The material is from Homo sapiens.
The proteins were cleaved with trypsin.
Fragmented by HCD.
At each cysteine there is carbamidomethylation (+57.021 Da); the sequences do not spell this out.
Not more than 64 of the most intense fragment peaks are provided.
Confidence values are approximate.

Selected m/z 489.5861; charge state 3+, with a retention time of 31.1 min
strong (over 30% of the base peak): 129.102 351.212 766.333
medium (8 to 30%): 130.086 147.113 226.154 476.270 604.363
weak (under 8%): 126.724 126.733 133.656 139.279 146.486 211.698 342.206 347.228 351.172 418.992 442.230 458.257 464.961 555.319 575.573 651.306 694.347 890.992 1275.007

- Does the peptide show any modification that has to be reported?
  No, nothing to report.

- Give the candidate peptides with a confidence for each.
  RTYTEDPKESIK
How sure: high, 99%

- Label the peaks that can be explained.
  351.212 y6^2, 766.333 b6, 129.102 y1-H2O, 604.363 y5, 226.154 internal PK, 147.113 y1, 130.086 y1-NH3, 476.270 y4, 458.257 y4-H2O, 651.306 b5, 347.228 y3, 342.206 y6-H2O^2, 442.230 internal PKES

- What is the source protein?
  Intraflagellar transport protein 140 homolog (IFT140, Q96RY7), residues 1347 to 1358.

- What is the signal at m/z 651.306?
  The identity of the m/z 651.306 peak is b5: the first 5 residues (RTYTE), charge 1+.

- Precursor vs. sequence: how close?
  From the calculated m/z, 489.5877, an error of -3.3 ppm follows.